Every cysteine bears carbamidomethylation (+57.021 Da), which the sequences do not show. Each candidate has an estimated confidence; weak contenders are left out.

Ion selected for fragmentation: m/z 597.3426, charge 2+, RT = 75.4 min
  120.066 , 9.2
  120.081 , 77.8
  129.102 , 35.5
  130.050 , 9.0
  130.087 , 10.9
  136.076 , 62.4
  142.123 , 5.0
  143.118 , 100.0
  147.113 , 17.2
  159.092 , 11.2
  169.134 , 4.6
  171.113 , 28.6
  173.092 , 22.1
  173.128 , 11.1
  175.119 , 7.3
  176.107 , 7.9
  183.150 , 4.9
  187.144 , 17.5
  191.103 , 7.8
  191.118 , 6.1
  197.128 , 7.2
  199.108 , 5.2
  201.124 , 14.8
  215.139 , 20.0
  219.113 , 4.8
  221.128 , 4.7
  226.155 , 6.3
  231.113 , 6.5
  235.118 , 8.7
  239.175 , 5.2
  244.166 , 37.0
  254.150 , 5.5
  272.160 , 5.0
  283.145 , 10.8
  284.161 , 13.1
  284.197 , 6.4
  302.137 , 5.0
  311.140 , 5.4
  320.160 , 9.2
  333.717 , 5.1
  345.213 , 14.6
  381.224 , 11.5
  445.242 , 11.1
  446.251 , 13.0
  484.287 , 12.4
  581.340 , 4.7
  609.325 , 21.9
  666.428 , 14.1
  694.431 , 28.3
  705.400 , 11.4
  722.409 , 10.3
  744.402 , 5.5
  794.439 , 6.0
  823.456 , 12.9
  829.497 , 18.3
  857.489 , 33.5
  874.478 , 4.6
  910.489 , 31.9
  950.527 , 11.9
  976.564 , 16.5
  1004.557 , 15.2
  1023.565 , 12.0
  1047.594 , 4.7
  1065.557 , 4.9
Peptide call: GILSTIYTTPK
Match confidence: 0.99
Observed mass: 1192.671 Da
Explained peaks:
147.113  y1
244.166  y2
345.213  y3
609.325  y5
722.409  y6
823.456  y7
910.489  y8
1023.565  y9
171.113  b2
284.197  b3
950.527  b9
129.102  y1-H2O
130.087  y1-NH3
226.155  y2-H2O
143.118  a2
136.076  Imm-Y

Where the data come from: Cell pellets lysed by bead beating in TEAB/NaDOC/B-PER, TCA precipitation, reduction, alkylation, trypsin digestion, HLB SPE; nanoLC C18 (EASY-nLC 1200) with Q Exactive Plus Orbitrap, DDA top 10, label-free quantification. The protein sample was treated with trypsin for digestion. The method of fragmentation was HCD.